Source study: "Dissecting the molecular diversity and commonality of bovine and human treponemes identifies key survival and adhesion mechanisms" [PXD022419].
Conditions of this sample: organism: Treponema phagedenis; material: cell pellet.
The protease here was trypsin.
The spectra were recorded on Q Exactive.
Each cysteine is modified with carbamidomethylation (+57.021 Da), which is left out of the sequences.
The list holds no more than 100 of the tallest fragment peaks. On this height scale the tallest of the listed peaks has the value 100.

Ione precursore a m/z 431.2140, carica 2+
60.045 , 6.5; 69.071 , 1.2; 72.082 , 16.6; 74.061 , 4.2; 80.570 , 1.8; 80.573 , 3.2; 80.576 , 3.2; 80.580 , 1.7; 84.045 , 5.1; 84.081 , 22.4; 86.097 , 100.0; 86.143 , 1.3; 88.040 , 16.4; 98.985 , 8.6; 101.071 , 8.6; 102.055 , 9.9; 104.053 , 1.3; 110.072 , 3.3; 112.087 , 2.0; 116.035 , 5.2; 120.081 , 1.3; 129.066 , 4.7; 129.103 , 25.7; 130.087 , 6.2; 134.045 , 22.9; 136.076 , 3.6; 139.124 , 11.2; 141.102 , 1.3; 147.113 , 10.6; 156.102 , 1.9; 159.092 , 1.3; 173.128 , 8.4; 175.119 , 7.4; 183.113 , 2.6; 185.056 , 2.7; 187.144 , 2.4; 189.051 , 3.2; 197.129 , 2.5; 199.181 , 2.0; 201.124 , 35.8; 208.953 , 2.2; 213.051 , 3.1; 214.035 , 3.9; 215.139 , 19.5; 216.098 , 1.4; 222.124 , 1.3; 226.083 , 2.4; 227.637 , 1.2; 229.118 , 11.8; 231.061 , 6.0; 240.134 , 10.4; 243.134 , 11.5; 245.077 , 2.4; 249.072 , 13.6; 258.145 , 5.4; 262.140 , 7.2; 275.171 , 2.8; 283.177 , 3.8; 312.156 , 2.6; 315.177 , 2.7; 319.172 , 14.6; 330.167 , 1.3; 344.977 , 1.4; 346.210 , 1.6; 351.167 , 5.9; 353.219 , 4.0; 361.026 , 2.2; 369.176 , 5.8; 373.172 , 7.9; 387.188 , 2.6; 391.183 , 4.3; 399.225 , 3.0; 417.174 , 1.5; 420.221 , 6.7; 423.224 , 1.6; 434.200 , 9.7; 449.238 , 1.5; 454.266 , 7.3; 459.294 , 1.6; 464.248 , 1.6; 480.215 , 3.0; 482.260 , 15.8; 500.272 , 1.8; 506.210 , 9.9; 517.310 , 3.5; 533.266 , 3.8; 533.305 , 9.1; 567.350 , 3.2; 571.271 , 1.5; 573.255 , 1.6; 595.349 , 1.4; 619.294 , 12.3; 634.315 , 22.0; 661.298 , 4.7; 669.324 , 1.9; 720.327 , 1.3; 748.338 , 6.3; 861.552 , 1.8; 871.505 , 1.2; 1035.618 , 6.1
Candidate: LEIDEDK, 98%
Modifications: none
Monoisotopic mass: 860.4127 Da
Bond coverage: 6 of 6
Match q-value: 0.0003
Neutral mass: 860.413 Da
Order taken from the database: none
Marked peaks: y1 (147.113) | y2 (262.140) | y3 (391.183) | y4 (506.210) | y5 (619.294) | y6 (748.338) | b2 (243.134) | y1-18 (129.103) | y1-17 (130.087) | y3-18 (373.172) | a2 (215.139) | E-18 immonium (84.045) | K-17 immonium (84.081) | L/I immonium (86.097) | D immonium (88.040) | E immonium (102.055)
Likely interfering peptide: DITVDGSR, 2+, precursor 431.72. Ions: y1 (175.119) | b2 (229.118) | y3 (319.172) | b3 (330.167) | y4 (434.200) | y5 (533.266) | y6 (634.315)